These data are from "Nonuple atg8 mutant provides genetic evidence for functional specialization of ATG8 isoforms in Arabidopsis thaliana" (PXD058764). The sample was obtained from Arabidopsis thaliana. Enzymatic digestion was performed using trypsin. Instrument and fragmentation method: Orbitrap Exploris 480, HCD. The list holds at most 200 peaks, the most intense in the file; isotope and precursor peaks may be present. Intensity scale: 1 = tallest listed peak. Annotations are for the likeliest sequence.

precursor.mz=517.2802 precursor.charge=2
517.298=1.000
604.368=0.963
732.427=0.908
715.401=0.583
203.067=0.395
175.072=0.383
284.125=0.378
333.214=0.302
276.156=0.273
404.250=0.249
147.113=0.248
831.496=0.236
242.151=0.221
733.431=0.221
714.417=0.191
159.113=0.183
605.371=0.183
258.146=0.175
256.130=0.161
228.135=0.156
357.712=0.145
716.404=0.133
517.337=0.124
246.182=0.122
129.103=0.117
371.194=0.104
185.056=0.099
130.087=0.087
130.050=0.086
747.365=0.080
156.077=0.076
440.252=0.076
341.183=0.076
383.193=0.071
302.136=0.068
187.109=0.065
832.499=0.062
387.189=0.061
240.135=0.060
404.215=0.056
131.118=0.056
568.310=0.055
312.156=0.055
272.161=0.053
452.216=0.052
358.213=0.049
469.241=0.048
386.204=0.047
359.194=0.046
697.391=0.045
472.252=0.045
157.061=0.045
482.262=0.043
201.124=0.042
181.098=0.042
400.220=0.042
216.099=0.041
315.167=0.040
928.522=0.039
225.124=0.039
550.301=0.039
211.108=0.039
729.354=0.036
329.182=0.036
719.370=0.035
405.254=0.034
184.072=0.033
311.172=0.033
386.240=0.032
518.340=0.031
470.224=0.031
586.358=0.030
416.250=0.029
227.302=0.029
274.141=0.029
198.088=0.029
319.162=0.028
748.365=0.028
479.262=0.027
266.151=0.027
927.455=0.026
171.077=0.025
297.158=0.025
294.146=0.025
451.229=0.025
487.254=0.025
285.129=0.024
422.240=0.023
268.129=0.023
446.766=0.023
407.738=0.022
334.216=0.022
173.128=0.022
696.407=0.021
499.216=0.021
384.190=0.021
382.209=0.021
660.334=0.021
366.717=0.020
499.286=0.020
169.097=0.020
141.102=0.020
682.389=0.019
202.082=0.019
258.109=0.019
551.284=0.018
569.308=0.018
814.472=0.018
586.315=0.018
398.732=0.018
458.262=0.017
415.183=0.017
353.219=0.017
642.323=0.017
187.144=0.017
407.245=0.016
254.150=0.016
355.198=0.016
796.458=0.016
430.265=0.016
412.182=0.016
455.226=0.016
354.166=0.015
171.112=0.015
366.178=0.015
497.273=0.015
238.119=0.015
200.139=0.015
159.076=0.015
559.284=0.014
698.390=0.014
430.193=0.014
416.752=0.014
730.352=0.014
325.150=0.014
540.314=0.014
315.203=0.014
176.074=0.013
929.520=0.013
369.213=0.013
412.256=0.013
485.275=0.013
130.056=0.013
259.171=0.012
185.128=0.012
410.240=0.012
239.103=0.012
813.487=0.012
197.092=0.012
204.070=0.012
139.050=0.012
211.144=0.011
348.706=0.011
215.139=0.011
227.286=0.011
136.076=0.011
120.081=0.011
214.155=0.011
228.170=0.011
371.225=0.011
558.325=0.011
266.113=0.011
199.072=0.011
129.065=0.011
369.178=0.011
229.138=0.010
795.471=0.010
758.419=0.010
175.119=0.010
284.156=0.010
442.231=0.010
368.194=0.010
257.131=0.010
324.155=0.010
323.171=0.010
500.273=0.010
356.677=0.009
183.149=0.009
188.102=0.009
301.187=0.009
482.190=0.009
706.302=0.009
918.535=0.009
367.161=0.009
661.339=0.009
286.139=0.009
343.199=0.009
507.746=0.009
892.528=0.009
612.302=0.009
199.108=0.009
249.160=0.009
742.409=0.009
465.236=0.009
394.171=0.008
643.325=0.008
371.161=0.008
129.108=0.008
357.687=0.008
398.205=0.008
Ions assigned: {"147.113": "y1", "246.182": "y2", "333.214": "y3", "404.250": "y4", "259.171": "y5^2", "604.368": "y6", "732.427": "y7", "366.717": "y7^2", "831.496": "y8", "416.250": "y8^2", "918.535": "y9", "203.067": "b2", "302.136": "b3", "430.193": "b4", "129.103": "y1-18", "130.087": "y1-17", "228.170": "y2-18", "315.203": "y3-18", "386.240": "y4-18", "586.358": "y6-18", "714.417": "y7-18", "715.401": "y7-17", "357.712": "y7-18^2", "813.487": "y8-18", "814.472": "y8-17", "407.245": "y8-18^2", "407.738": "y8-17^2", "185.056": "b2-18", "284.125": "b3-18", "412.182": "b4-18", "499.216": "b5-18", "612.302": "b6-18", "175.072": "a2", "274.141": "a3", "159.076": "int(AS)", "159.113": "int(SV-28)", "169.097": "int(SV-18)", "173.128": "int(SL-28)", "185.128": "int(LA)", "187.109": "int(SV)", "188.102": "int(QS-28)", "198.088": "int(QS-18)", "200.139": "int(VQ-28)", "201.124": "int(SL)", "216.099": "int(QS)", "228.135": "int(VQ)", "240.135": "int(ASV-18)", "254.150": "int(SLA-18)", "258.146": "int(ASV)", "272.161": "int(SLA)", "297.158": "int(SVQ-18)", "311.172": "int(QSL-18)", "315.167": "int(SVQ)", "329.182": "int(QSL)", "359.194": "int(SLAS)", "400.220": "int(QSLA)", "176.074": "a2 isotope", "204.070": "b2 isotope", "229.138": "int(VQ) isotope", "285.129": "b3-18 isotope", "334.216": "y3 isotope", "358.213": "y7-18^2 isotope", "405.254": "y4 isotope", "416.752": "y8^2 isotope", "605.371": "y6 isotope", "716.404": "y7-17 isotope", "733.431": "y7 isotope", "832.499": "y8 isotope"}
Hits:
1. DSVQSLASVK (firm)
Mods: none; Monoisotopic mass: 1032.5451 Da; Matched intensity: 62%; Backbone bonds with an ion: 9 of 9